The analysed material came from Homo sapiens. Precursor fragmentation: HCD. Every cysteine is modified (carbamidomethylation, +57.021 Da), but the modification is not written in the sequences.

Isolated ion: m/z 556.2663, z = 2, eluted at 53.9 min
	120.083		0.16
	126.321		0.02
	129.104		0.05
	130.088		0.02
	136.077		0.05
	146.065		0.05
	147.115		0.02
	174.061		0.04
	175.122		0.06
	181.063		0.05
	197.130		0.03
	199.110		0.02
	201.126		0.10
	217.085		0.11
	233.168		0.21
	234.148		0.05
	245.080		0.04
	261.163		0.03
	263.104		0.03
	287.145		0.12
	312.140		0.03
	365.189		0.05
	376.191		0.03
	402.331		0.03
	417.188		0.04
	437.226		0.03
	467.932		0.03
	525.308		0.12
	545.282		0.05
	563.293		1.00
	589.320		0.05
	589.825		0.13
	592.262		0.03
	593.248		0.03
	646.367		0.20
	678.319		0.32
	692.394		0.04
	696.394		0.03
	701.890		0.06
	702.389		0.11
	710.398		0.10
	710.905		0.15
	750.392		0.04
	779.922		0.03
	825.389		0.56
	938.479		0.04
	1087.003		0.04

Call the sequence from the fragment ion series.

Charge 2+ and m/z 556.2663 put the neutral mass of the precursor at 1110.518 Da.

y series read C-terminus first; origin at water plus a proton (19.018):
y1 147.115: +128.097 = K
y2 234.148: +87.033 = S
y3 365.189: +131.041 = M
y5 563.293: +198.104 = a gap, perhaps P + T
y6 678.319: +115.026 = D
y7 825.389: +147.070 = F
y8 938.479: +113.090 = L/I
From the last y ion to the whole peptide (MH+): 173.05 = M with the terminal +42.01

For the b series, read from the N-terminus and start from a proton (1.007):
b1 174.061: +173.054 = M with the terminal +42.01
b2 287.145: +113.084 = L/I

The steps fix [Acetyl]-MLFD[gap 198.104]MSK, where a mass stands for residues that they leave open. I and L are not distinguished.

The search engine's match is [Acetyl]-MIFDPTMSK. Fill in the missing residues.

The gap of 198.104 is PT, calculated 198.100.
Its calculated mass is 1110.509 Da, and the precursor gives 1110.518.

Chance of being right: 99%
Peak assignments: 120.08: Imm-F | 129.10: y1-18 | 130.09: y1-17 | 146.07: a1 | 147.12: y1 | 174.06: b1 | 199.11: int. PT | 233.17: int. IF-28 | 234.15: y2 | 261.16: int. IF | 263.10: int. FD | 287.15: b2 | 365.19: y3 | 376.19: int. IFD | 417.19: int. PTMS | 545.28: y5-18 | 563.29: y5 | 678.32: y6 | 825.39: y7 | 938.48: y8